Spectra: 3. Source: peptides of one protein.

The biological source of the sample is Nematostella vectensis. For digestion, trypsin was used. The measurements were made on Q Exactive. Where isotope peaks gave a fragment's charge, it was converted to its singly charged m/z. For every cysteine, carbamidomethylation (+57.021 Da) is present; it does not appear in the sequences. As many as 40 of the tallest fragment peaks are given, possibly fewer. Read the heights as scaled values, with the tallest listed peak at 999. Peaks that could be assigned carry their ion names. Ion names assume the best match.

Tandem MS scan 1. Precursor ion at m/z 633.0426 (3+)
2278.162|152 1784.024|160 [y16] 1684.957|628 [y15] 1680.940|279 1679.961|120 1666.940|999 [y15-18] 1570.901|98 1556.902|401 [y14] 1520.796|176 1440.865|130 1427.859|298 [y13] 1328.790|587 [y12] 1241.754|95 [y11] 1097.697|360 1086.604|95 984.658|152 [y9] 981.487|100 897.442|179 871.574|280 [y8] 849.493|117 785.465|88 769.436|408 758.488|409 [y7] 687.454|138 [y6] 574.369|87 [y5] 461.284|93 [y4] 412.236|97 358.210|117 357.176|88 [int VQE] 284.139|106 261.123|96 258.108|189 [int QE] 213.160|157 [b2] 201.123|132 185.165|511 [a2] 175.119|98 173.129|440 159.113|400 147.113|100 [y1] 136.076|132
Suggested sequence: IVQEVSEQLIALLRGTK
How sure: 0.99

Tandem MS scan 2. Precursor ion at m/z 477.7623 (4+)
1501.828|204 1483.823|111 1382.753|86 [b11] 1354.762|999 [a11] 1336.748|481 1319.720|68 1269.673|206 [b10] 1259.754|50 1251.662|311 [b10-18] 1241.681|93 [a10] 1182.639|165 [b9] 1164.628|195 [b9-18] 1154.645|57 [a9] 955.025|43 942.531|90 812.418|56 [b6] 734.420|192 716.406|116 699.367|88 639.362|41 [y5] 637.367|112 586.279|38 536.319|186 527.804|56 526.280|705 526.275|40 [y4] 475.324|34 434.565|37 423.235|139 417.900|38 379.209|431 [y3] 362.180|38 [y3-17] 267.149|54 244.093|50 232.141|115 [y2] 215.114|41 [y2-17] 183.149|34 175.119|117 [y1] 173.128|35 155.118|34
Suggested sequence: CLRRPEIKESIFFGR
How sure: 0.99

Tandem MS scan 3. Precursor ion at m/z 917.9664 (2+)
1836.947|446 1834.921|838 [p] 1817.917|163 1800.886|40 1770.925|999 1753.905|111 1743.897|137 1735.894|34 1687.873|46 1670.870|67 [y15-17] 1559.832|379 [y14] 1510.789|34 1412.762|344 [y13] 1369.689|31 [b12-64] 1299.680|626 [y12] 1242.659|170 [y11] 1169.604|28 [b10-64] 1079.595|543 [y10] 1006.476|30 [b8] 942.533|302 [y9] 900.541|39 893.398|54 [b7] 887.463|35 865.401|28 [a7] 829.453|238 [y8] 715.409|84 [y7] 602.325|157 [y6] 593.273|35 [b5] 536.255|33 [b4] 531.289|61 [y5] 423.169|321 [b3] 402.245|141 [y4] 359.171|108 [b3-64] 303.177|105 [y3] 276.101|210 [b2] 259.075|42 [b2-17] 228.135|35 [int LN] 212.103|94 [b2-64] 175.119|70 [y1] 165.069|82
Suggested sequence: M(ox)QFLGYHLNIAEVGAR
How sure: 0.99

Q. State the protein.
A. Vitellogenin (NEMVEDRAFT_v1g205229, A7S177).

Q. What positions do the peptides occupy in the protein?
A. CLRRPEIKESIFFGR (264-278), MQFLGYHLNIAEVGAR (752-767), IVQEVSEQLIALLRGTK (859-875).

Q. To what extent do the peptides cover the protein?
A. They account for 48 of the protein's 1488 residues (3%).